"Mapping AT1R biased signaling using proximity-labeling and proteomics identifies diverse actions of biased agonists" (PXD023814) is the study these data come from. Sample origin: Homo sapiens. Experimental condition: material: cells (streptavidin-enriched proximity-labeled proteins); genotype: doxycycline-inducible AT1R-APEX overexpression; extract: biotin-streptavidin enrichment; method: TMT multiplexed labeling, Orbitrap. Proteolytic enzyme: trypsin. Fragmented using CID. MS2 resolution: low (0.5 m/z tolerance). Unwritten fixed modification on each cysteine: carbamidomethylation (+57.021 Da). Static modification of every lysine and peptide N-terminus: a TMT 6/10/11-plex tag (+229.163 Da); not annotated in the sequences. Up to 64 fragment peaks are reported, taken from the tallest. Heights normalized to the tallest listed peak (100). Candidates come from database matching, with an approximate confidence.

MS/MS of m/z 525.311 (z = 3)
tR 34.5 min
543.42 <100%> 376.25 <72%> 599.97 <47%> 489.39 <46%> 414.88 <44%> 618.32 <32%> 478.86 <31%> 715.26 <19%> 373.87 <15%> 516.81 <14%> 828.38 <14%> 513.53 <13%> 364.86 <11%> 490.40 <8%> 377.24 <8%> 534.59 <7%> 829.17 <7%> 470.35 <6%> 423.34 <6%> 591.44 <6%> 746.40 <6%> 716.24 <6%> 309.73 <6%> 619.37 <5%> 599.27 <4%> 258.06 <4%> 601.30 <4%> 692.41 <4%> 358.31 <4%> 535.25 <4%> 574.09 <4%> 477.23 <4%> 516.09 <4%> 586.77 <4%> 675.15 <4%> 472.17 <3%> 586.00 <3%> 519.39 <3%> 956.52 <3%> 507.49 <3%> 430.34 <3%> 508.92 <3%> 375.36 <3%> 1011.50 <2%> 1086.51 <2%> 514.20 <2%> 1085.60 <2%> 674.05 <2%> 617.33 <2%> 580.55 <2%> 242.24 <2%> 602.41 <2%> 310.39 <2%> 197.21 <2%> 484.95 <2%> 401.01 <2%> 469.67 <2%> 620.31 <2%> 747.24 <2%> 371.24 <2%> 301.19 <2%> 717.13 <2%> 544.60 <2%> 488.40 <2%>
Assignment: ELENLQELK
Posterior probability: 90%
Other candidates: QMLPEEQLK, 5%
The evidence is split between these peptides.
Chemical formula: C64[13C]8H122N14[15N]2O22 | Calculated mass: 1572.9129 Da | Share of listed intensity explained: 75% | Backbone bonds with an ion: 5 of 8 | Observed mass: 1572.911 Da | Order not shown by the fragments: E1-N4
Assignments (best match): 376.25 [y1]; 489.39 [y2]; 618.32 [y3]; 309.73 [y3++]; 746.40 [y4]; 373.87 [y4++]; 430.34 [y5++]; 715.26 [b4]; 828.38 [b5]; 414.88 [b5++]; 478.86 [b6++]; 543.42 [b7++]; 599.97 [b8++]; 364.86 [y4-H2O++]; 377.24 [y1 isotope]; 490.40 [y2 isotope]; 619.37 [y3 isotope]; 716.24 [b4 isotope]; 747.24 [y4 isotope]